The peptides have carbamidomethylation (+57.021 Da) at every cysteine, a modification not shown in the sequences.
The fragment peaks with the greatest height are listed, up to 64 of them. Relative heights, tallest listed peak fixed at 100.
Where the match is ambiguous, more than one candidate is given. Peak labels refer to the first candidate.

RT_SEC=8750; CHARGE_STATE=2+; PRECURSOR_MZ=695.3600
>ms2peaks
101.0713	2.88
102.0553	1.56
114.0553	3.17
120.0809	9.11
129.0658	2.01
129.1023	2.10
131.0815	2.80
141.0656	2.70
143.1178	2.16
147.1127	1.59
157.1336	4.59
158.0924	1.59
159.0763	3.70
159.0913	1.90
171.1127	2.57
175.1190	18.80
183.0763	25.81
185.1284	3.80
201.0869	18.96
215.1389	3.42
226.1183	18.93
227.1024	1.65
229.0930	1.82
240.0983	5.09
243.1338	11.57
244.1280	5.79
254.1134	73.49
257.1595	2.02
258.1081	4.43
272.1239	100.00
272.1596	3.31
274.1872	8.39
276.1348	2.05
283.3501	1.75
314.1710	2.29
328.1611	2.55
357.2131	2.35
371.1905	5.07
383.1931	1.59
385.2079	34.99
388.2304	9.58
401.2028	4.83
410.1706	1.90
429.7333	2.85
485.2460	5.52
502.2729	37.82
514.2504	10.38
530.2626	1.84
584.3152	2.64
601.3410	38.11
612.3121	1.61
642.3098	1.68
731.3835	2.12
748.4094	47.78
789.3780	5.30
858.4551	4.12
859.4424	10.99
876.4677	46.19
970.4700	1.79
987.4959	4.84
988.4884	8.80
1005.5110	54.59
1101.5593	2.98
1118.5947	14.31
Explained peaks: 101.0713 imm(Q) | 102.0553 imm(E) | 114.0553 b_1 | 120.0809 imm(F) | 131.0815 internal-SA-CO | 141.0656 internal-SA-H2O | 157.1336 internal-AL-CO | 158.0924 y_1-NH3 | 159.0763 internal-SA | 175.1190 y_1 | 183.0763 b_2-H2O | 185.1284 internal-AL | 201.0869 b_2 | 215.1389 internal-LE-CO | 229.0930 internal-NN | 240.0983 internal-EQ-H2O | 243.1338 internal-LE | 244.1280 a_3 | 254.1134 b_3-H2O | 257.1595 y_2-NH3 | 258.1081 internal-EQ | 272.1239 b_3 | 272.1596 internal-SAL | 274.1872 y_2 | 276.1348 internal-QF | 314.1710 internal-ALE | 328.1611 internal-VNN | 357.2131 a_4 | 371.1905 internal-LEQ | 385.2079 b_4 | 388.2304 y_3 | 401.2028 internal-SALE | 485.2460 y_4-NH3 | 502.2729 y_4 | 514.2504 b_5 | 584.3152 y_5-NH3 | 601.3410 y_5 | 642.3098 b_6 | 731.3835 y_6-NH3 | 748.4094 y_6 | 789.3780 b_7 | 859.4424 y_7-NH3 | 876.4677 y_7 | 987.4959 y_8-H2O | 988.4884 y_8-NH3 | 1005.5110 y_8 | 1101.5593 y_9-NH3 | 1118.5947 y_9
Call: (ac)-ASALEQFVNNVR (prob. 99%)
Calculated monoisotopic mass: 1388.7048 Da | Precursor mass error: +0.4 ppm | Cleavages seen: 11 of 11 | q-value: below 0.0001 | Species: Dicentrarchus labrax | Measured neutral mass: 1388.705 Da | Order taken from the database: none

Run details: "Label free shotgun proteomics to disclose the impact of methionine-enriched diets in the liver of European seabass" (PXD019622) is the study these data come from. The sample material stems from Dicentrarchus labrax. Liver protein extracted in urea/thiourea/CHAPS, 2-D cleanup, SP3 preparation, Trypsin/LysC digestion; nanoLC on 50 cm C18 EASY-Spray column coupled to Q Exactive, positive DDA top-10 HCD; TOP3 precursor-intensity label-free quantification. Sample conditions: material: liver; time: 85 days of feeding. Proteins were subjected to digestion with trypsin. The mass spectrometer used for acquisition was Q Exactive.